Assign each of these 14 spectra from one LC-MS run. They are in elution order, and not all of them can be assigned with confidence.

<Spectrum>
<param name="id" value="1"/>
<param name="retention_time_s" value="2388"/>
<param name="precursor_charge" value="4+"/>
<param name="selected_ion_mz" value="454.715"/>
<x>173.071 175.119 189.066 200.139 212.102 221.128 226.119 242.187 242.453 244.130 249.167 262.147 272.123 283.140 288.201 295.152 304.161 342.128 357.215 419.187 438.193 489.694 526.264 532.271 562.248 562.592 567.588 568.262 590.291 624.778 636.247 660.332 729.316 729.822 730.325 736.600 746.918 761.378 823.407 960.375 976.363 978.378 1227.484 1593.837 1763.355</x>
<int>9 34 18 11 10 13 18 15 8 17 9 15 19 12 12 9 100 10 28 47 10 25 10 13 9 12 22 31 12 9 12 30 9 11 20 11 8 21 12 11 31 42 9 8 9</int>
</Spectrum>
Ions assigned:
m/z 175.119: y1
m/z 304.161: y2
m/z 419.187: y3
m/z 978.378: y7
m/z 489.694: y7^2
m/z 624.778: y10^2
m/z 730.325: y12^2
m/z 568.262: y14^3
m/z 242.187: b2
m/z 357.215: b3
m/z 960.375: y7-H2O
m/z 200.139: internal AK
m/z 212.102: internal PN
m/z 244.130: internal KD
m/z 283.140: internal PNA
m/z 342.128: internal PED
ID: IKDPNAAKPEDW(diox)DER
Probability: 85%
Alternatives: none
Mods: dioxidation on W12
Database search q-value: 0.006
Protein match: Calreticulin (H671_3g9525, G3HCX8)

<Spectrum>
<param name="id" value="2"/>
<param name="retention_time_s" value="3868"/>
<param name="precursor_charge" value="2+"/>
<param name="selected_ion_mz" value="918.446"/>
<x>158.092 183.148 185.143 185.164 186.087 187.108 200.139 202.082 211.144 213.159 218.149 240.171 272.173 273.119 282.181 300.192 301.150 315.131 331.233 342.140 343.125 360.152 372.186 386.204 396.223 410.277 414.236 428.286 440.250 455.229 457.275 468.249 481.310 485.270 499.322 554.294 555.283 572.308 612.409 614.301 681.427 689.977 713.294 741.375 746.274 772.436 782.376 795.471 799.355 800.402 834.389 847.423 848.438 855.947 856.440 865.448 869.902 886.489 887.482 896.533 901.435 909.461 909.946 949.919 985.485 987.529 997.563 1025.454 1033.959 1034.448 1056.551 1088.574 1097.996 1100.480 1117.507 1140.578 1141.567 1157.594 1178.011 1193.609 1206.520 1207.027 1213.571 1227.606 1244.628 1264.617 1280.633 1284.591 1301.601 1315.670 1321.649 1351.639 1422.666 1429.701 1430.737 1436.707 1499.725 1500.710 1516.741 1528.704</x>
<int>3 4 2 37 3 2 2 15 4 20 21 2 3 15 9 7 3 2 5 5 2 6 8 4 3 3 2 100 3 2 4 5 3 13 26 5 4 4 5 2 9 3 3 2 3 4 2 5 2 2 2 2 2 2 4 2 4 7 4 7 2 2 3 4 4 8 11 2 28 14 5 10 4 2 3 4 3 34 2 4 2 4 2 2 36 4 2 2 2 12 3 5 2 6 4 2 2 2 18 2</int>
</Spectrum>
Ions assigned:
m/z 218.149: y2
m/z 331.233: y3
m/z 428.286: y4
m/z 499.322: y5
m/z 612.409: y6
m/z 772.436: y7
m/z 987.529: y9
m/z 213.159: b2
m/z 300.192: b3
m/z 414.236: b4
m/z 485.270: b5
m/z 572.308: b6
m/z 200.139: y2-H2O
m/z 410.277: y4-H2O
m/z 282.181: b3-H2O
m/z 396.223: b4-H2O
m/z 468.249: b5-NH3
m/z 554.294: b6-H2O
m/z 185.164: a2
m/z 457.275: a5
m/z 158.092: internal NA-CO
m/z 183.148: internal PL-CO
m/z 186.087: internal NA
m/z 187.108: internal VS
m/z 202.082: internal SN
m/z 211.144: internal PL
m/z 273.119: internal SNA
m/z 301.150: internal VSN
m/z 360.152: internal SNAS
m/z 372.186: internal VSNA
ID: IVSNASC(cam)DTNC(cam)LAPLAK picked at isotope +2
Probability: 99%
Alternatives: none
Mods: carbamidomethylation on C7 and carbamidomethylation on C11
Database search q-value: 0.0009

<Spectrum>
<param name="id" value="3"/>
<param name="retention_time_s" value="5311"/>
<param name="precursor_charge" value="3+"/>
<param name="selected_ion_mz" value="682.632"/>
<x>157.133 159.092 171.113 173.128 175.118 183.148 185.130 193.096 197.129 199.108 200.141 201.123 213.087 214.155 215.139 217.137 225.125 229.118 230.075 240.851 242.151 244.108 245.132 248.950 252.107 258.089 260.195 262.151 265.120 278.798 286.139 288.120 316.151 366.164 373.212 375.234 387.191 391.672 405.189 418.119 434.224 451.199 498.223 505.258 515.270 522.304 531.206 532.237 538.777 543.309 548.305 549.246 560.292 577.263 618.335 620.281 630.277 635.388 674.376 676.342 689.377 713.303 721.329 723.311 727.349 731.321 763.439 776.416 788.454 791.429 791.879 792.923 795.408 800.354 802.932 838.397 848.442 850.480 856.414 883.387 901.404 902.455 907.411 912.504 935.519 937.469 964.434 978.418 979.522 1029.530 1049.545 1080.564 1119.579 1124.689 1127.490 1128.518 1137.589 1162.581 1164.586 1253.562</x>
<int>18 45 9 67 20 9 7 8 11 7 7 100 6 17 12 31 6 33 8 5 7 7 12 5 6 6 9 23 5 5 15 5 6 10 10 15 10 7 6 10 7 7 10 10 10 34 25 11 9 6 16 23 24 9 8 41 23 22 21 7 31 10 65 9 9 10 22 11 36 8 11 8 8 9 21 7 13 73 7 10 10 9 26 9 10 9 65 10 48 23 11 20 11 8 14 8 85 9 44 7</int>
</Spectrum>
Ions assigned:
m/z 175.118: y1
m/z 549.246: y4
m/z 620.281: y5
m/z 721.329: y6
m/z 907.411: y7
m/z 964.434: y8
m/z 1127.490: y9
m/z 258.089: b2
m/z 418.119: b3
m/z 531.206: b4
m/z 630.277: b5
m/z 731.321: b6
m/z 713.303: b6-H2O
m/z 800.354: b7-H2O
m/z 901.404: b8-H2O
m/z 159.092: Imm-W
ID: PC(cam)C(cam)IVTSTYGWTANMER
Probability: 99%
Alternatives: none
Mods: carbamidomethylation on C2 and carbamidomethylation on C3
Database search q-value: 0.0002

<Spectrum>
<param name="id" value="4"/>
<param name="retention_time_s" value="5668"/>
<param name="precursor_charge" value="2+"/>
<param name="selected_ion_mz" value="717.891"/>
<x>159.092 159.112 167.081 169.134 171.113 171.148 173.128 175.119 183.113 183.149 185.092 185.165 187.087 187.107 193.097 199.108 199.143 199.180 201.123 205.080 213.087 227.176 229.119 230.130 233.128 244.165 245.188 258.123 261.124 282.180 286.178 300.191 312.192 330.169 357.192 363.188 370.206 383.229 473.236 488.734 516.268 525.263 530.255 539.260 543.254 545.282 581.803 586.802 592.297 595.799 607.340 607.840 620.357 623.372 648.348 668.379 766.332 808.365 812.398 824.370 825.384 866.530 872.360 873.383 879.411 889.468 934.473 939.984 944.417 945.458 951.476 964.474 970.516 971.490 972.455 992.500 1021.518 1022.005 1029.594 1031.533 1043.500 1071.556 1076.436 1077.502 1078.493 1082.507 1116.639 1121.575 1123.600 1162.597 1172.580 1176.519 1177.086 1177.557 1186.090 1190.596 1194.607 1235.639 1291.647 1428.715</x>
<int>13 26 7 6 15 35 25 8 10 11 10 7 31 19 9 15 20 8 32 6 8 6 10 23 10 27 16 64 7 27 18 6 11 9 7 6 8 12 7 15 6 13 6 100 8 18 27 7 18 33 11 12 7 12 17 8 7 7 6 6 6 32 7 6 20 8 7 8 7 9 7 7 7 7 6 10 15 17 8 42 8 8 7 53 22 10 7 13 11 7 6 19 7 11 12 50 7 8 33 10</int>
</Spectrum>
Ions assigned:
m/z 245.188: y2
m/z 1123.600: y11
m/z 199.108: b2
m/z 312.192: b3
m/z 383.229: b4
m/z 648.348: b7
m/z 1077.502: b11
m/z 539.260: b11^2
m/z 1190.596: b12
m/z 595.799: b12^2
m/z 227.176: y2-H2O
m/z 945.458: b10-H2O
m/z 473.236: b10-H2O^2
m/z 530.255: b11-H2O^2
m/z 1172.580: b12-H2O
m/z 586.802: b12-H2O^2
m/z 171.113: a2
m/z 1162.597: a12
m/z 282.180: internal PIA
ID: TPIAAGHPSMNLLL
Probability: 65%
Alternatives: none

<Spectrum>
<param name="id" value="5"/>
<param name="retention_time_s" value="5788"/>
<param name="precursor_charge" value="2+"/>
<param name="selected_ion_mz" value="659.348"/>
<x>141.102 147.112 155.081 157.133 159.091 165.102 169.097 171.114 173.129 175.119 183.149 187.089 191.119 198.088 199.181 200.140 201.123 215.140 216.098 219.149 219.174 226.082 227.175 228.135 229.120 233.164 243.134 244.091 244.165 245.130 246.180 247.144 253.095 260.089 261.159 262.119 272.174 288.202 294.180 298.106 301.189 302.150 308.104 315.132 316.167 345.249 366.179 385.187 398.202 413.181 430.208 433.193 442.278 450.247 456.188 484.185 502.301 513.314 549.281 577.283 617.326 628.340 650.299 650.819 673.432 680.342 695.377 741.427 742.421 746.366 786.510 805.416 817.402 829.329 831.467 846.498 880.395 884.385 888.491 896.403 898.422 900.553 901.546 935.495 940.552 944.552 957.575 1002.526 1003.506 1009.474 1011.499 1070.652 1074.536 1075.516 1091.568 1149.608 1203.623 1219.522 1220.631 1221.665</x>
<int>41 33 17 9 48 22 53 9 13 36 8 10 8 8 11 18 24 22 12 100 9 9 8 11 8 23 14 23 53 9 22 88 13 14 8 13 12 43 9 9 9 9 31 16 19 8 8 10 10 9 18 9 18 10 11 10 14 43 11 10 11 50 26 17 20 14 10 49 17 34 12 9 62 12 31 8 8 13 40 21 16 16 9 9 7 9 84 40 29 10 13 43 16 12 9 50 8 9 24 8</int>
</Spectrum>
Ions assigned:
m/z 175.119: y1
m/z 442.278: y4
m/z 513.314: y5
m/z 628.340: y6
m/z 741.427: y7
m/z 888.491: y8
m/z 1002.526: y9
m/z 1149.608: y10
m/z 1220.631: y11
m/z 169.097: b2
m/z 316.167: b3
m/z 430.208: b4
m/z 577.283: b5
m/z 1203.623: y11-NH3
m/z 413.181: b4-NH3
m/z 141.102: a2
m/z 549.281: a5
ID: PAFNFLDAPAVR
Probability: 99%
Alternatives: none
Mods: none
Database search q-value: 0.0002

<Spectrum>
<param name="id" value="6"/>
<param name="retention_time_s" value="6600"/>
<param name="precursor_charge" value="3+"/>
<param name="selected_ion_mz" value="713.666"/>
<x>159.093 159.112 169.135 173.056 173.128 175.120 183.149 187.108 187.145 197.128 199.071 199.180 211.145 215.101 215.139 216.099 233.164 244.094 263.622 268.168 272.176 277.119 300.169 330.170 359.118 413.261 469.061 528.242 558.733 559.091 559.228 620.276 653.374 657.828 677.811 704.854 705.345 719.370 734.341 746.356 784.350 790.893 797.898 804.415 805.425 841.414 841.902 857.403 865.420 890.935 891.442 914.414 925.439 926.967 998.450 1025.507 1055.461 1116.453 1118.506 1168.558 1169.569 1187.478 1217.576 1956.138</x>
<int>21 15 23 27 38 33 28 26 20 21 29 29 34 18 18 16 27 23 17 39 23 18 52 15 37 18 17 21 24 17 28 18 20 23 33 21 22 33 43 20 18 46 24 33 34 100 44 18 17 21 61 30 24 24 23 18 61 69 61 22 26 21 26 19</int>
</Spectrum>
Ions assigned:
m/z 175.120: y1
m/z 746.356: y6
m/z 998.450: y8
m/z 1055.461: y9
m/z 1168.558: y10
m/z 677.811: y12^2
m/z 734.341: y13^2
m/z 790.893: y14^2
m/z 841.414: y15^2
m/z 890.935: y16^2
m/z 173.056: b2
m/z 244.094: b3
m/z 359.118: b4
m/z 559.228: b6
m/z 784.350: b16^2
m/z 216.099: a3
m/z 1169.569: y10 isotope
ID: N(deam)GADVTLLDALGHDSSYYAR
Probability: 95%
Alternatives: none
Mods: deamidation on N1
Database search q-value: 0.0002
Protein match: Uveal autoantigen with coiled-coil domains and ankyrin repeats (Uaca, A0A8C2L8F7)

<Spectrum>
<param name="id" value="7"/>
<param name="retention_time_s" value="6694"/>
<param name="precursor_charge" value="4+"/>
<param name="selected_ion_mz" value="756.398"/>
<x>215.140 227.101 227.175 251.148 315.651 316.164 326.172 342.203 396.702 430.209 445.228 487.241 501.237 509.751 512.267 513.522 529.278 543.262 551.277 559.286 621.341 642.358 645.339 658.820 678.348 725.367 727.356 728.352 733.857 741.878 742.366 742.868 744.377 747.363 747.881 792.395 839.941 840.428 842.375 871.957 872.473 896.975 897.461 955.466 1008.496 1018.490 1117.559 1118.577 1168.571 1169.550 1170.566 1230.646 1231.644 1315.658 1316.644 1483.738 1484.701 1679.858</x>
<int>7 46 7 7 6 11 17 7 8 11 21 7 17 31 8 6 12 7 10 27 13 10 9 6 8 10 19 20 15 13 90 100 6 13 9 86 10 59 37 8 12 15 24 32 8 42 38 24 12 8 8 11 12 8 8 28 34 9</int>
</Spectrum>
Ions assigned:
m/z 727.356: y8
m/z 842.375: y9
m/z 955.466: y10
m/z 1168.571: y12
m/z 1315.658: y13
m/z 1483.738: y15
m/z 742.366: y15^2
m/z 1679.858: y17
m/z 840.428: y17^2
m/z 896.975: y18^2
m/z 251.148: b2
m/z 621.341: b6
m/z 678.348: b7
m/z 792.395: b8
m/z 396.702: b8^2
m/z 445.228: b9^2
m/z 1018.490: b10
m/z 509.751: b10^2
m/z 1117.559: b11
m/z 559.286: b11^2
m/z 1230.646: b12
m/z 733.857: y15-NH3^2
m/z 501.237: b10-NH3^2
m/z 227.101: internal PE
m/z 227.175: internal IL
m/z 316.164: internal PAF
m/z 326.172: internal PEV
m/z 342.203: internal EVI
m/z 430.209: internal PAFN
m/z 529.278: internal PAFNV
m/z 642.358: internal PAFNVI
m/z 742.868: y15^2 isotope
m/z 1231.644: b12 isotope
ID: HIADLAGNPEVILPVPAFNVIN(deam)GGSHAGNK
Probability: 95%
Alternatives: none
Mods: deamidation on N22
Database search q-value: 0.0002

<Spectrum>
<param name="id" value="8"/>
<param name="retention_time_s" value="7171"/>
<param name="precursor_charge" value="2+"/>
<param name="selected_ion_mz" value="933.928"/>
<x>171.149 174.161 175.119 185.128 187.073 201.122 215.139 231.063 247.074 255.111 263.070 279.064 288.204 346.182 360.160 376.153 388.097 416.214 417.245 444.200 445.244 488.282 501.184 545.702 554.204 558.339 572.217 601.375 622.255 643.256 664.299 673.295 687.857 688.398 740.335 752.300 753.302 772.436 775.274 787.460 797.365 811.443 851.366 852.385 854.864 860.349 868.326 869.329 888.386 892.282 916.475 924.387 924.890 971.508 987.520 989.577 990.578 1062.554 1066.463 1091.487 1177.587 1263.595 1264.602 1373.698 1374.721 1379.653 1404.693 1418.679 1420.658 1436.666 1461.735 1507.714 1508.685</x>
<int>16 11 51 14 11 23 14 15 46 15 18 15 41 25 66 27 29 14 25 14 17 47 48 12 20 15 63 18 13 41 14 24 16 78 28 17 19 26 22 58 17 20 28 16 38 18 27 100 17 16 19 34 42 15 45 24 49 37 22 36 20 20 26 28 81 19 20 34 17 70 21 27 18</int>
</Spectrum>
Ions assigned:
m/z 175.119: y1
m/z 288.204: y2
m/z 417.245: y3
m/z 488.282: y4
m/z 601.375: y5
m/z 688.398: y6
m/z 787.460: y7
m/z 1062.554: y9
m/z 1177.587: y10
m/z 1264.602: y11
m/z 1379.653: y12
m/z 1436.666: y13
m/z 1507.714: y14
m/z 247.074: b2
m/z 360.160: b3
m/z 987.520: y8-H2O
ID: MDLAGDSDGW(diox)VSLAELR
Probability: 90%
Alternatives: none
Mods: dioxidation on W10
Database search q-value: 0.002

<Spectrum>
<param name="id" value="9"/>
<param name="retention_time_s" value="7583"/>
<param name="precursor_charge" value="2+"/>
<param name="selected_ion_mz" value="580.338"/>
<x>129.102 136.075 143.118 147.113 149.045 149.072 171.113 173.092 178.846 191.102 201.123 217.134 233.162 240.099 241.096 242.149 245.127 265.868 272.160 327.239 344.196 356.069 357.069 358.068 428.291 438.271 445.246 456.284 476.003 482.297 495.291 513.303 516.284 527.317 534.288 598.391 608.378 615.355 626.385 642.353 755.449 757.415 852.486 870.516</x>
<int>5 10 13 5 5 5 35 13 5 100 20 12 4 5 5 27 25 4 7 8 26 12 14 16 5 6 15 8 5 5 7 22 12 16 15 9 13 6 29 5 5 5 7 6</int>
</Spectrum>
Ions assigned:
m/z 191.102: y2
m/z 534.288: y5
m/z 171.113: b2
m/z 242.149: b3
m/z 456.284: b5
m/z 513.303: b6
m/z 626.385: b7
m/z 173.092: y2-H2O
m/z 272.160: y3-H2O
m/z 516.284: y5-H2O
m/z 438.271: b5-H2O
m/z 495.291: b6-H2O
m/z 608.378: b7-H2O
m/z 143.118: a2
m/z 598.391: a7
m/z 201.123: internal VT
m/z 217.134: internal PF-CO
m/z 245.127: internal PF
m/z 344.196: internal PFV
m/z 445.246: internal PFVT
ID: VAALTGLPFVTA
Probability: 99%
Alternatives: none
Mods: none
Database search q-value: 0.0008

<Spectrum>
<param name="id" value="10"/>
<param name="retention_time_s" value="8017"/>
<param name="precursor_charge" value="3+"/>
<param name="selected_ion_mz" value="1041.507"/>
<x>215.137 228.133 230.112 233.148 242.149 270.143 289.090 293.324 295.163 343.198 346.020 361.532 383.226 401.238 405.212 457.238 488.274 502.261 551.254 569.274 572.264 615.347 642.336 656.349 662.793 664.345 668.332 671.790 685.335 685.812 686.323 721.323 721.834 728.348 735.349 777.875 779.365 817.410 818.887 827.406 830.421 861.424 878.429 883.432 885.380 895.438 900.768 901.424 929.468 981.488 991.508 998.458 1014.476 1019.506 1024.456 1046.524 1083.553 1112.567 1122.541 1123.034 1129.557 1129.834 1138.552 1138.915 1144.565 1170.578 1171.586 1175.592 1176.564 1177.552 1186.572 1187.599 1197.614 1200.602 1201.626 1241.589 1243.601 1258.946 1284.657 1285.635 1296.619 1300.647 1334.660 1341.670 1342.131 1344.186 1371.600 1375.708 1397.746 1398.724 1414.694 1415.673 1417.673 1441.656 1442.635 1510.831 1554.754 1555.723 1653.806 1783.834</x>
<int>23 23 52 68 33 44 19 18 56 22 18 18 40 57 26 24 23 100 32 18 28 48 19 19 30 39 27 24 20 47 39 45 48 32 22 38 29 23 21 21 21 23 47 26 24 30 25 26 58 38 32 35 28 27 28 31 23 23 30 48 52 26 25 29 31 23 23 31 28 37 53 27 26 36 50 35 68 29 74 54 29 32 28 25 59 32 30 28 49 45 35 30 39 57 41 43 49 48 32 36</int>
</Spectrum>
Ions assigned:
m/z 295.163: y2
m/z 885.380: b8
m/z 998.458: b9
m/z 1241.589: b12
m/z 685.812: b13^2
m/z 1441.656: b14
m/z 721.323: b14^2
m/z 1554.754: b15
m/z 777.875: b15^2
m/z 1653.806: b16
m/z 827.406: b16^2
m/z 1122.541: b21^2
m/z 1186.572: b22^2
m/z 1243.601: b23^2
m/z 1414.694: b26^2
m/z 405.212: y3-H2O
m/z 1177.552: b22-H2O^2
m/z 1341.670: b25-H2O^2
m/z 1342.131: b25-NH3^2
m/z 343.198: internal LTQ
m/z 457.238: internal QNLT
m/z 1123.034: b21^2 isotope
ID: VSDDTVMHLATAEALVEADKFQNLTQLY
Probability: 90%
Alternatives: none
Mods: none
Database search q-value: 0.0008

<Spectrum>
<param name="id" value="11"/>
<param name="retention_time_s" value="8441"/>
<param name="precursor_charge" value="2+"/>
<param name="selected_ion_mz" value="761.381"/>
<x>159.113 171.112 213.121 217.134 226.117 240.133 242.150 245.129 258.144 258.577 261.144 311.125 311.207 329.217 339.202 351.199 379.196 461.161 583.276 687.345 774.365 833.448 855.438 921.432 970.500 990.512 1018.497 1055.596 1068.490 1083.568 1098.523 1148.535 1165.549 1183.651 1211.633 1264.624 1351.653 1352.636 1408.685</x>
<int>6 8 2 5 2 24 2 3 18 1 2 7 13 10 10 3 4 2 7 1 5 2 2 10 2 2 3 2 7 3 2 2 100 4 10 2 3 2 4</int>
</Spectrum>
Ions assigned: none made
ID: none found

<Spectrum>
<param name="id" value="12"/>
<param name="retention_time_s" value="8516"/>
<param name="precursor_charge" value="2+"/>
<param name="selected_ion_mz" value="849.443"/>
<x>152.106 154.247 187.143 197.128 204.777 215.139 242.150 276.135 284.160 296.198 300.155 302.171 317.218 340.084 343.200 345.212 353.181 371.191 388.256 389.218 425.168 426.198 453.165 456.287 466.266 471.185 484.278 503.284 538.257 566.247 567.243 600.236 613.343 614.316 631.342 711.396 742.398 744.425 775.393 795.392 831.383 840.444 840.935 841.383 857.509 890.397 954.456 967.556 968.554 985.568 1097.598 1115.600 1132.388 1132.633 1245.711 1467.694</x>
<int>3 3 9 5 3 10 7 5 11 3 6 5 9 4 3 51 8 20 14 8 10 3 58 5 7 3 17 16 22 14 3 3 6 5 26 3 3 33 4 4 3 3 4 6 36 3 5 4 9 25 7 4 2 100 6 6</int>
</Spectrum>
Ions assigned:
m/z 317.218: y3
m/z 388.256: y4
m/z 503.284: y5
m/z 631.342: y6
m/z 744.425: y7
m/z 857.509: y8
m/z 985.568: y9
m/z 1132.633: y10
m/z 1245.711: y11
m/z 215.139: b2
m/z 302.171: b3
m/z 453.165: b4
m/z 566.247: b5
m/z 841.383: b7
m/z 954.456: b8
m/z 614.316: y6-NH3
m/z 967.556: y9-H2O
m/z 968.554: y9-NH3
m/z 484.278: y9-H2O^2
m/z 1115.600: y10-NH3
m/z 197.128: b2-H2O
m/z 284.160: b3-H2O
m/z 187.143: a2
m/z 425.168: a4
m/z 538.257: a5
m/z 840.444: prec-H2O^2
m/z 840.935: prec-NH3^2
m/z 242.150: internal QL
m/z 276.135: internal FQ
m/z 340.084: internal TSC(triox)
m/z 389.218: internal IFQ
ID: ITSC(triox)IFQLLQDAGIK
Probability: 90%
Alternatives: none
Mods: trioxidation on C4

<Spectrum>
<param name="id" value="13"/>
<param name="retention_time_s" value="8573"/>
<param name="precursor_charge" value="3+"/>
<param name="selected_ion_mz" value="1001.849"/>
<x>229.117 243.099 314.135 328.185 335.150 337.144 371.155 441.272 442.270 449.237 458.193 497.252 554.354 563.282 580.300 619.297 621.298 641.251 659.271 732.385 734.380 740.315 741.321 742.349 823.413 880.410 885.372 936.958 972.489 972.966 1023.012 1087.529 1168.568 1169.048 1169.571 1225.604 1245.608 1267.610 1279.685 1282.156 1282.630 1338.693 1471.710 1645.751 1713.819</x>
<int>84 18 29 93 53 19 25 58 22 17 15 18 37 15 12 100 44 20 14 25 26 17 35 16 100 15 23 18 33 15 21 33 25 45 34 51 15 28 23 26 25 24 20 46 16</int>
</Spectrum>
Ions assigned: none made
ID: not identified

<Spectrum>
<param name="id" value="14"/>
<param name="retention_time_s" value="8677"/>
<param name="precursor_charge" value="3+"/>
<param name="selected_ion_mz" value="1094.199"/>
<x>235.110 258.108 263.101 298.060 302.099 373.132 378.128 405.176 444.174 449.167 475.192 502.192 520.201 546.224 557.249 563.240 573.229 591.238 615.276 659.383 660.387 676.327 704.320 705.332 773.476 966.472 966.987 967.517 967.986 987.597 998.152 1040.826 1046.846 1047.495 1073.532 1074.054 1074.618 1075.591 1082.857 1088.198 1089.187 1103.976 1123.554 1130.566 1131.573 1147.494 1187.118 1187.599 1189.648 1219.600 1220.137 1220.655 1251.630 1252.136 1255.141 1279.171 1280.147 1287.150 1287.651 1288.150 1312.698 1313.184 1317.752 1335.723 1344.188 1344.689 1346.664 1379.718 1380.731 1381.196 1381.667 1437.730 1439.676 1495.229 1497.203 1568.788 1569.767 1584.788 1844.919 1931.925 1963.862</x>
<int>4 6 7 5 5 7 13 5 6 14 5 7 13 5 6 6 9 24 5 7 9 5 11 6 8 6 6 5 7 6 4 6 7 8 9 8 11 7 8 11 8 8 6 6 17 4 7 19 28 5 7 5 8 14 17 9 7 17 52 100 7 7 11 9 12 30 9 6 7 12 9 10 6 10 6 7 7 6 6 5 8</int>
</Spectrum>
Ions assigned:
m/z 660.387: y5
m/z 773.476: y6
m/z 987.597: y8
m/z 1074.618: y9
m/z 1189.648: y10
m/z 1317.752: y11
m/z 659.383: y11^2
m/z 967.986: y16^2
m/z 1381.196: y24^2
m/z 1569.767: y27^2
m/z 1046.846: y27^3
m/z 405.176: b4
m/z 520.201: b5
m/z 591.238: b6
m/z 704.320: b7
m/z 1346.664: b13
m/z 1963.862: b18
m/z 1103.976: b20^2
m/z 1147.494: b21^2
m/z 1497.203: b27^2
m/z 1123.554: y19-H2O^2
m/z 1280.147: y22-H2O^2
m/z 502.192: b5-H2O
m/z 573.229: b6-H2O
m/z 563.240: a6
m/z 676.327: a7
m/z 1088.198: prec-H2O^3
m/z 302.099: internal DDA
m/z 378.128: internal FDD
m/z 449.167: internal AFDD
ID: AAFDDAIAELDTLSEESYKDSTLIMQLLR and a sodium ion in place of a proton (+21.982 Da), position not fixed by the fragments
Probability: 40%
Alternatives: none

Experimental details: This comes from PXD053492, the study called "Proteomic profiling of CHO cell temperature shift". Source organism: Cricetulus griseus. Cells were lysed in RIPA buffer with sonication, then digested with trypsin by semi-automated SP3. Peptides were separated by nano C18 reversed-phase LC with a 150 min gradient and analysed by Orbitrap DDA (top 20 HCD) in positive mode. Conditions of this sample: strain: CHO-K1 (monoclonal antibody producing); material: cells; medium: SFM-II; treatment: temperature shift to 31 °C. The proteins underwent trypsin digestion. Spectra were recorded on Orbitrap Eclipse using HCD fragmentation.